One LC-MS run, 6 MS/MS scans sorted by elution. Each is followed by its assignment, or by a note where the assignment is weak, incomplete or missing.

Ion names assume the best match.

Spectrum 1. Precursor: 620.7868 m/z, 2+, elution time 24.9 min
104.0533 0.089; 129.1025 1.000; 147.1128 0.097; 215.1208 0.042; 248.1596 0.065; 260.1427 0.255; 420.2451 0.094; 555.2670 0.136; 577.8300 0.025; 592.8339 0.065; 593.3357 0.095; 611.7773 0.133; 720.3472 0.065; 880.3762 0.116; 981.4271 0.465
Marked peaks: 147.1128 is y1 | 248.1596 is y2 | 420.2451 is y4 | 720.3472 is y7 | 880.3762 is y8 | 981.4271 is y9 | 555.2670 is y10++ | 260.1427 is b2 | 129.1025 is y1-H2O | 611.7773 is precursor-H2O++ | 104.0533 is imm. M
Rank 1: MKTC(+57.02)NADATTK, probability 99%
PTMs: carbamidomethylation on C4; From protein: Phosphate starvation-inducible protein, PSIF (PP_4851, Q88DH4)

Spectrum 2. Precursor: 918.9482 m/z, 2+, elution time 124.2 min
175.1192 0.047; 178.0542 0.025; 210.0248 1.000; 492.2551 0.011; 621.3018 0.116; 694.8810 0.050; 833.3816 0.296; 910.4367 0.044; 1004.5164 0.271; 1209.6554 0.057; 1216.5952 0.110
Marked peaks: 175.1192 is y1 | 492.2551 is y4 | 621.3018 is y5 | 833.3816 is y7 | 1004.5164 is b9 | 1216.5952 is b11 | 910.4367 is precursor-NH3++
Rank 1: AYNLTAVRDPDEMVSR, probability 90%
PTMs: none; From protein: Ribosomal RNA small subunit methyltransferase G (rsmG, P0A124)

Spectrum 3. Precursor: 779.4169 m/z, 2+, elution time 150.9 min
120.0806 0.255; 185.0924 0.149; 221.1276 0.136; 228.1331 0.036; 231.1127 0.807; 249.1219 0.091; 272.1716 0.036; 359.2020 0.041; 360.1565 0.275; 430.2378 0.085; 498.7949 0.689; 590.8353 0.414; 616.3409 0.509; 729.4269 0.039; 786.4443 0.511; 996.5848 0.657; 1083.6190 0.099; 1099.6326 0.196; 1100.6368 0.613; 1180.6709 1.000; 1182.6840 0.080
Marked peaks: 272.1716 is y2 | 359.2020 is y3 | 430.2378 is y4 | 616.3409 is y6 | 729.4269 is y7 | 786.4443 is y8 | 996.5848 is y10 | 498.7949 is y10++ | 1083.6190 is y11 | 1180.6709 is y12 | 590.8353 is y12++ | 249.1219 is b2 | 231.1127 is b2-H2O | 360.1565 is b3-H2O | 221.1276 is a2 | 185.0924 is internal-PS | 120.0806 is imm. F
Rank 1: FTEPSPLGISVASPR, probability 99%
PTMs: none

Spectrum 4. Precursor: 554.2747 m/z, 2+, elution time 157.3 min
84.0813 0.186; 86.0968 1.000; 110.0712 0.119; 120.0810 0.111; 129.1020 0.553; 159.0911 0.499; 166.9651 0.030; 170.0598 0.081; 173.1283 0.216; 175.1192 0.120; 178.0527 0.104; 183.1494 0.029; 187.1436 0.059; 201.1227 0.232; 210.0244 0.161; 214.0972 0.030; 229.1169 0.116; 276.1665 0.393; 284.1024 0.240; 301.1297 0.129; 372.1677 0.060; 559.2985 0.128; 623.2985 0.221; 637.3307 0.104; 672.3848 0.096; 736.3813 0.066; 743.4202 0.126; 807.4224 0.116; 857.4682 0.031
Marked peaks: 175.1192 is y1 | 623.2985 is y5 | 736.3813 is y6 | 807.4224 is y7 | 301.1297 is b2 | 372.1677 is b3 | 559.2985 is y5-CH4SO | 672.3848 is y6-CH4SO | 743.4202 is y7-CH4SO | 857.4682 is y8-CH4SO | 284.1024 is b2-NH3 | 86.0968 is imm. L/I | 159.0911 is imm. W
Rank 1: WNALAM(+15.99)VMR, probability 65% / WNALAMVM(+15.99)R, probability 35%
Localization is not certain.
From protein: Pyruvate dehydrogenase E1 component (aceE, Q88QZ5)

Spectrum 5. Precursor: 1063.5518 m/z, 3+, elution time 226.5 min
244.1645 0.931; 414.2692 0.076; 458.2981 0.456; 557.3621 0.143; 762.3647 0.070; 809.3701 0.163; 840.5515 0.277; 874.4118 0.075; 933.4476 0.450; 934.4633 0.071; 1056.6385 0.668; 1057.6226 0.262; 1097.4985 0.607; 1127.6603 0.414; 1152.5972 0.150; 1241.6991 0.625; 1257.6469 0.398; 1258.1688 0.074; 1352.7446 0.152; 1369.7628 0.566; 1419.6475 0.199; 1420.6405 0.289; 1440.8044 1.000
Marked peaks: 244.1645 is y2 | 458.2981 is y4 | 557.3621 is y5 | 840.5515 is y8 | 1056.6385 is y10 | 1127.6603 is y11 | 1241.6991 is y12 | 1369.7628 is y13 | 1440.8044 is y14 | 933.4476 is b9 | 1419.6475 is b14 | 874.4118 is b17++ | 1352.7446 is y13-NH3 | 809.3701 is b16-NH3++ | 1420.6405 is b14 M+1
Rank 1: AKFM(+15.99)GPEGVGNDSISQIAQNASEGLLVTLPK selected as M+1, probability 90%
PTMs: oxidation on M4

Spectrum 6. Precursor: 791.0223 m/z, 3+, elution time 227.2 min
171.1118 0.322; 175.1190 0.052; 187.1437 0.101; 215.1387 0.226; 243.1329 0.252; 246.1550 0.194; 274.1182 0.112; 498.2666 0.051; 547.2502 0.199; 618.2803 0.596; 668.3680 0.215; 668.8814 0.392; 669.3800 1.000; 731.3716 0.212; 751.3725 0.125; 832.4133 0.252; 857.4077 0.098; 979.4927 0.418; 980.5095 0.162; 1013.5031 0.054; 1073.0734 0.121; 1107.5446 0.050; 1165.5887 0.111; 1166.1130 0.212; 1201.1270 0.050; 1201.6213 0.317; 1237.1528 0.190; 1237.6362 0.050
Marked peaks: 175.1190 is y1 | 246.1550 is y2 | 547.2502 is y5 | 618.2803 is y6 | 731.3716 is y7 | 832.4133 is y8 | 979.4927 is y9 | 1107.5446 is y11
Rank 1: ADENMEAVFEQGAFTIAADDAR, probability 90%
PTMs: none; From protein: Sarcosine oxidase (PP_3775, Q88GE9)

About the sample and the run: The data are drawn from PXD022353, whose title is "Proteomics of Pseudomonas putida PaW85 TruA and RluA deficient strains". The sample was taken from Pseudomonas putida KT2440. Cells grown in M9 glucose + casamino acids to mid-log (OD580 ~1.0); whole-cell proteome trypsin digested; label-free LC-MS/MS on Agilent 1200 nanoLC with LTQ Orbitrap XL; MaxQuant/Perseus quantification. Sample conditions: strain: PaW85 (KT2440 isogenic); material: whole cells; genotype: truA deletion; medium: M9 glucose + casamino acids; time: mid-log phase. The proteins had been digested by trypsin. These spectra were measured on LTQ Orbitrap XL.